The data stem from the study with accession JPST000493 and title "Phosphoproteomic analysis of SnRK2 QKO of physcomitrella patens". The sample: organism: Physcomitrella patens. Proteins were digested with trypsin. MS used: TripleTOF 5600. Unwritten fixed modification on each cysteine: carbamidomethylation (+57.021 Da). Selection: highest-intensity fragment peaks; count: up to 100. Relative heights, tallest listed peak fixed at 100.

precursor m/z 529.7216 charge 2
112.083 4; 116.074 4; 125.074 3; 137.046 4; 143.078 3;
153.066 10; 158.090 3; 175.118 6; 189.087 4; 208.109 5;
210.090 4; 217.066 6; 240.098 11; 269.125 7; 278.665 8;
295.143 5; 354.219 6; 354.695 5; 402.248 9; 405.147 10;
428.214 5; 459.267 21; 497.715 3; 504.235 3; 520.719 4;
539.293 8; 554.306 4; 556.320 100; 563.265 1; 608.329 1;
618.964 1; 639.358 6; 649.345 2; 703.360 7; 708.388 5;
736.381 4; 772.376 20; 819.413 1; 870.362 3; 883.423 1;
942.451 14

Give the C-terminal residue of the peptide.
R, that is, arginine.

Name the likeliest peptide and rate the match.
STS[Phospho]M[Oxidation]PGGGLR [0.99]

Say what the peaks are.
158.090 y1-NH3, 175.118 y1, 189.087 b2, 269.125 internal PGGG, 278.665 y6++, 402.248 y4, 405.147 b4-H3PO4, 459.267 y5, 520.719 precursor-H2O++, 539.293 y6-NH3, 556.320 y6, 639.358 y7-CH4SO, 703.360 y7, 772.376 y8-H3PO4, 870.362 y8

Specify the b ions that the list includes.
b2.

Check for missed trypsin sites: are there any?
Zero missed sites.